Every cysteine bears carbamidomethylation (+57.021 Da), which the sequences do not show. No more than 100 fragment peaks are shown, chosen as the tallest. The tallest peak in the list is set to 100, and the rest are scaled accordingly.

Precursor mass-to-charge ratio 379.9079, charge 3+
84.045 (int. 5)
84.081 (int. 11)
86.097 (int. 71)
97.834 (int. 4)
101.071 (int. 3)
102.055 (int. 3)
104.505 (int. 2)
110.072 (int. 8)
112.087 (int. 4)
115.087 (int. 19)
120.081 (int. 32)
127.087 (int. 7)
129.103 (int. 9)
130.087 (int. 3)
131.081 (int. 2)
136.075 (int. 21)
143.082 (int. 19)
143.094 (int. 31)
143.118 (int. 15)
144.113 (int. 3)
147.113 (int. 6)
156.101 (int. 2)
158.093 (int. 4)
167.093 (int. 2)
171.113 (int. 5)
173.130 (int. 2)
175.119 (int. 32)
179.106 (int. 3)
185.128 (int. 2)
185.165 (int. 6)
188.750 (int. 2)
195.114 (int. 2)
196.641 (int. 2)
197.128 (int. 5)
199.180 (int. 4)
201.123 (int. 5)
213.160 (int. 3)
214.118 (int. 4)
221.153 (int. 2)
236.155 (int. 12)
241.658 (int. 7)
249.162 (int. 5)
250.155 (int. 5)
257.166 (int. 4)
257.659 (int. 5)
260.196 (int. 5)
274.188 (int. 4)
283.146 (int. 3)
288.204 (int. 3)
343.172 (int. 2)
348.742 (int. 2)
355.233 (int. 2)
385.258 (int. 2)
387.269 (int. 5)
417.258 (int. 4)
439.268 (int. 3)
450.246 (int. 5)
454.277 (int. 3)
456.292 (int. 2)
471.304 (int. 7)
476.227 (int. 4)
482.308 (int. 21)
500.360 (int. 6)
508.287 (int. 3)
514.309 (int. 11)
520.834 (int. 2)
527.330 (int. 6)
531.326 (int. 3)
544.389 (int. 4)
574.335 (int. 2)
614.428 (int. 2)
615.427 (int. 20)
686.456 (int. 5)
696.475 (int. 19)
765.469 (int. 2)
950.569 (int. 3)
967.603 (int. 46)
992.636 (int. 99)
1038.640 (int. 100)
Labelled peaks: 86.097 (imm. L/I), 112.087 (imm. R-NH3), 143.118 (a2), 158.093 (y1-NH3), 171.113 (b2), 175.119 (y1), 185.165 (internal VL-CO), 197.128 (internal PV), 213.160 (internal VL), 274.188 (y2), 343.172 (internal AS(+27.99)R), 348.742 (y6++), 387.269 (y3), 482.308 (b9++), 500.360 (y4), 696.475 (y6), 950.569 (y8-NH3), 967.603 (y8), 1038.640 (y9)
Putative IDs: {"VAS(+27.99)RPVLLVR": "favoured", "(+27.99)-VASRPVLLVR": "outside chance"}
The peaks do not settle the modification site.
From protein: Universal stress protein (ALP65_03397, A0A069Q7U2)
Organism: Pseudomonas aeruginosa
Observed mass: 1136.702 Da

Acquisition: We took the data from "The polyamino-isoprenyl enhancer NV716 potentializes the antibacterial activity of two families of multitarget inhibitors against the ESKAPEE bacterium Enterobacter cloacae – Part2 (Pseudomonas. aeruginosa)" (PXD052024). Species sampled: Pseudomonas aeruginosa BWHPSA046. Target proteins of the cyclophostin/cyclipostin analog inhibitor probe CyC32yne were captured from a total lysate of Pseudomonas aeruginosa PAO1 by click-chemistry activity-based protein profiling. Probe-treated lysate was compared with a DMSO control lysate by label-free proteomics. Protein digestion was performed with trypsin. Mass spectrometer used: Q Exactive Plus. The software merged each recognised isotope cluster into one peak at charge 1.